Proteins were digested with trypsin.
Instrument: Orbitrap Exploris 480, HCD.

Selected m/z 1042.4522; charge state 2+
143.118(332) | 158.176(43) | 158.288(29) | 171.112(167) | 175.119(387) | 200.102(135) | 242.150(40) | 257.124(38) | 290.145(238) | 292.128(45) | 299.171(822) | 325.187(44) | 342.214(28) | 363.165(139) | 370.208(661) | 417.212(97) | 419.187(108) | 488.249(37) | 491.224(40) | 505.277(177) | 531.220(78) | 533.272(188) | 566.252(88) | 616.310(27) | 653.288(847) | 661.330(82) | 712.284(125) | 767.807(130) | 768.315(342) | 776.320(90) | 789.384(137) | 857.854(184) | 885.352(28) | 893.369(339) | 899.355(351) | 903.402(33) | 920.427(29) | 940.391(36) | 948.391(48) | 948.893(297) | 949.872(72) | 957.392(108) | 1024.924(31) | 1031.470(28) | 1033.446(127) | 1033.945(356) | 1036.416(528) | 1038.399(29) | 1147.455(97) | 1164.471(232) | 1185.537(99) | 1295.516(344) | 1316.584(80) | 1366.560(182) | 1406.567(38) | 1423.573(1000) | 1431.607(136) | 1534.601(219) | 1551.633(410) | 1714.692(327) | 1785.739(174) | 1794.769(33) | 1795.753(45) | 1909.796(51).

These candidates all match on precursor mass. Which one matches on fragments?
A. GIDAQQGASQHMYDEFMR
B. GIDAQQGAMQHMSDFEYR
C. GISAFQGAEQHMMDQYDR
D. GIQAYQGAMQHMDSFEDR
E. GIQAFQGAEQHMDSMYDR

GIQAYQGAMQHMDSFEDR, candidate D. Series b and y, matched ions: 4 for A, 4 for B, 9 for C, 32 for D and 12 for E.

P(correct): 99%
Marked peaks: 175.119 (y1 +R); 290.145 (y2 +D); 419.187 (y3 +E); 566.252 (y4 +F); 653.288 (y5 +S); 768.315 (y6 +D); 899.355 (y7 +M); 1036.416 (y8 +H); 1164.471 (y9 +Q); 1295.516 (y10 +M); 1366.560 (y11 +A); 1423.573 (y12 +G); 712.284 (y12 2+); 1551.633 (y13 +Q); 776.320 (y13 2+); 1714.692 (y14 +Y); 857.854 (y14 2+); 1785.739 (y15 +A); 893.369 (y15 2+); 957.392 (y16 2+ +Q); 171.112 (b2 +GI); 299.171 (b3 +Q); 370.208 (b4 +A); 533.272 (b5 +Y); 661.330 (b6 +Q); 789.384 (b8 +GA); 920.427 (b9 +M); 1185.537 (b11 +QH); 1316.584 (b12 +M); 1431.607 (b13 +D); 1794.769 (b16 +SFE); 1909.796 (b17 +D); 1147.455 (y9-NH3); 1534.601 (y13-NH3); 767.807 (y13-NH3 2+); 948.391 (y16-H2O 2+); 948.893 (y16-NH3 2+); 903.402 (b9-NH3); 1031.470 (b10-NH3); 143.118 (a2); 342.214 (a4); 505.277 (a5); 1033.446 (prec-H2O 2+); 1033.945 (prec-NH3 2+); 200.102 (int QA); 242.150 (int IQ); 257.124 (int QGA); 292.128 (int YQ); 363.165 (int QAY); 491.224 (int QAYQ)